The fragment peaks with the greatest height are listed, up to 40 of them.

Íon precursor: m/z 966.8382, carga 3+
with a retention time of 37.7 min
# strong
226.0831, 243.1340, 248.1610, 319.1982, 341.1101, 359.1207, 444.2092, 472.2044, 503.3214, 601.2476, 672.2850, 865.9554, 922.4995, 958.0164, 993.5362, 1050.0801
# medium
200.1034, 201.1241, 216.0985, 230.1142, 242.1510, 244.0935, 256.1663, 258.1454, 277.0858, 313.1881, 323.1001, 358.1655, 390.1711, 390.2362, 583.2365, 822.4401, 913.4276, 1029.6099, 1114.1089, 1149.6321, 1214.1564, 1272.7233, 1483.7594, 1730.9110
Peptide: (+27.99)-NTDLEAQLAALSGAAGDKDRLAADLAATK
ID confidence: fairly confident
PTMs: formylation on the N-terminus
Formula: C121H204N36O46
Theoretical neutral mass: 2897.4730 Da
Mass error: +6.8 ppm
Share of listed intensity explained: 94%
Cleavages seen: 17 of 28
Protein match: Putative Outer membrane protein, OmpA/MotB family (NITMOv2_0198, A0A0K2G6R5)
Residues whose order the peaks leave open: N1-T2, G13-D17, K18-D19, R20-D24, T28-K29
Matched peaks: 200.1034 is int AQ; 201.1241 is int LS; 216.0985 is a2+; 226.0831 is b2-H2O+; 242.1510 is int QL; 243.1340 is int LE; 244.0935 is b2+; 248.1610 is y2+; 256.1663 is int LAA; 258.1454 is int LSG; 313.1881 is int AQL; 319.1982 is y3+; 341.1101 is b3-H2O+; 359.1207 is b3+; 390.2362 is y4+; 444.2092 is a4+; 472.2044 is b4+; 503.3214 is y5+; 583.2365 is b5-H2O+; 601.2476 is b5+; 672.2850 is b6+; 822.4401 is y17++; 865.9554 is y18++; 913.4276 is b8+; 922.4995 is y19++; 958.0164 is y20++; 993.5362 is y21++; 1029.6099 is y10+; 1050.0801 is y22++; 1114.1089 is y23++; 1149.6321 is y24++; 1214.1564 is y25++; 1272.7233 is y12+; 1730.9110 is y18+

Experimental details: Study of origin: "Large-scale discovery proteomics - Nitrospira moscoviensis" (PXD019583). Biological source: Nitrospira moscoviensis. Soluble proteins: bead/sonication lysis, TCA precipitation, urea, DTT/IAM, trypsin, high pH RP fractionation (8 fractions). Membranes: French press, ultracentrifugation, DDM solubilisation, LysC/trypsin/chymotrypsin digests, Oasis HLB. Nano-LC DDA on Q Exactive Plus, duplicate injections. Sample conditions: strain: M-1; genome: NZ_CP011801.1; material: cells; medium: NOB mineral salts medium with nitrite; setting: membrane bioreactor, steady state; extract: membrane protein fraction (DDM solubilised). Protein cleavage by trypsin.